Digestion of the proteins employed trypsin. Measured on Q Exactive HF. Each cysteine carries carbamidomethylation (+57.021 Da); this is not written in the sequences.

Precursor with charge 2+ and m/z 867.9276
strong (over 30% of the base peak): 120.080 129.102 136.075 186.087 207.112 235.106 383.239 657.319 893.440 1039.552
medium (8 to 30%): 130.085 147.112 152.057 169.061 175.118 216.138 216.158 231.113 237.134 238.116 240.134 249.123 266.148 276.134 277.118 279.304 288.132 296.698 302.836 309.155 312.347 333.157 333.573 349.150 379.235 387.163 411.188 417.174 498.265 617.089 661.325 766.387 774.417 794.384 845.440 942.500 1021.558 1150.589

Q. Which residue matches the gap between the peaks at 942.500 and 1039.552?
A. A gap of 97.052 fits proline (P), residue mass 97.053.

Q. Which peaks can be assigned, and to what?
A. 147.112 -> y1, 383.239 -> y3, 498.265 -> y4, 661.325 -> y5, 774.417 -> y6, 845.440 -> y7, 942.500 -> y8, 1039.552 -> y9, 235.106 -> b2, 129.102 -> y1-H2O, 130.085 -> y1-NH3, 1150.589 -> y10-H2O, 207.112 -> a2, 186.087 -> internal-GQ, 237.134 -> internal-HV, 249.123 -> internal-FE-CO, 266.148 -> internal-PPA, 276.134 -> internal-QF, 277.118 -> internal-FE, 349.150 -> internal-YGQ, 379.235 -> internal-PPAL, 657.319 -> internal-PPALYD, 120.080 -> imm(F), 136.075 -> imm(Y)

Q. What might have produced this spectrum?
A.
* AYGQFEPPALYDHVK (0.99)

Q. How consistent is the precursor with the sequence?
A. The calculated value is m/z 867.9279, and the resulting error is -0.4 ppm.

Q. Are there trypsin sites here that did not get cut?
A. Missed sites: 0.

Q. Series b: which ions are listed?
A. b2.

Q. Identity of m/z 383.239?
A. At m/z 383.239: y3, corresponding to the last 3 residues (HVK), charge 1+.